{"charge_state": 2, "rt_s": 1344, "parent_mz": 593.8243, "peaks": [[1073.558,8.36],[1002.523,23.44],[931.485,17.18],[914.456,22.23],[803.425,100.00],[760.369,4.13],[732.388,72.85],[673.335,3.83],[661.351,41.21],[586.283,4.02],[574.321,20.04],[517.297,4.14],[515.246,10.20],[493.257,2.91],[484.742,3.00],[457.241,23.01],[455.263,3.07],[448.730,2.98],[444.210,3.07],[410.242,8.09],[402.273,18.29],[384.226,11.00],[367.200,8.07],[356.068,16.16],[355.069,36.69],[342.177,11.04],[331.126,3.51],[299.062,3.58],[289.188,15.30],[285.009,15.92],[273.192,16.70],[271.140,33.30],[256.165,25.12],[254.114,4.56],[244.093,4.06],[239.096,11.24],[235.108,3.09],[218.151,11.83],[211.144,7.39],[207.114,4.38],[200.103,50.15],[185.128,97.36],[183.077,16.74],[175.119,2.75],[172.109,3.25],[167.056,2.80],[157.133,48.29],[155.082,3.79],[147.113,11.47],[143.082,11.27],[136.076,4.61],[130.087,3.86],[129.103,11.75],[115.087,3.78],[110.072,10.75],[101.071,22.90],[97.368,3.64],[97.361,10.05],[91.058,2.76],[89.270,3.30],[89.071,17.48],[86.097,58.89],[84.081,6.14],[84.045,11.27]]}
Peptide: LAAQAASGDLAAK
Probability correct: 0.99
Precursor mass error: -1.1 ppm
Bonds covered: 12 of 12
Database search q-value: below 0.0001
From protein: HlyC/CorC family transporter (Pden_3115, A1B6Q2)
Residues: 40-52
Protein's organism: Paracoccus denitrificans
Precursor neutral mass: 1185.634 Da
Assignments:
147.113,y1
218.151,y2
289.188,y3
402.273,y4
517.297,y5
574.321,y6
661.351,y7
732.388,y8
803.425,y9
931.485,y10
1002.523,y11
1073.558,y12
185.128,b2
256.165,b3
384.226,b4
455.263,b5
129.103,y1-H2O
130.087,y1-NH3
914.456,y10-NH3
457.241,y10-H2O(2+)
493.257,y11-NH3(2+)
367.200,b4-NH3
157.133,a2
115.087,internal-AA-CO
143.082,internal-AA
172.109,internal-AQ-CO
200.103,internal-AQ
271.140,internal-AAQ
331.126,internal-ASGD
342.177,internal-AAQA
84.045,imm(Q-NH3)
84.081,imm(K-NH3)
86.097,imm(L/I)
101.071,imm(Q)

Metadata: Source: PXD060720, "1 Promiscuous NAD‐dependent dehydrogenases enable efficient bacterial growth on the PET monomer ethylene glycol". Sample: Paracoccus denitrificans SD1. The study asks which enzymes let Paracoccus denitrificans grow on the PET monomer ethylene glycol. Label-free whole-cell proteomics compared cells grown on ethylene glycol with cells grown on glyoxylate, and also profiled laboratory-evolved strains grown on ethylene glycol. Experimental condition: material: cells. The proteins underwent trypsin digestion. Fragmentation was carried out by HCD, with Orbitrap Exploris 480 as the instrument.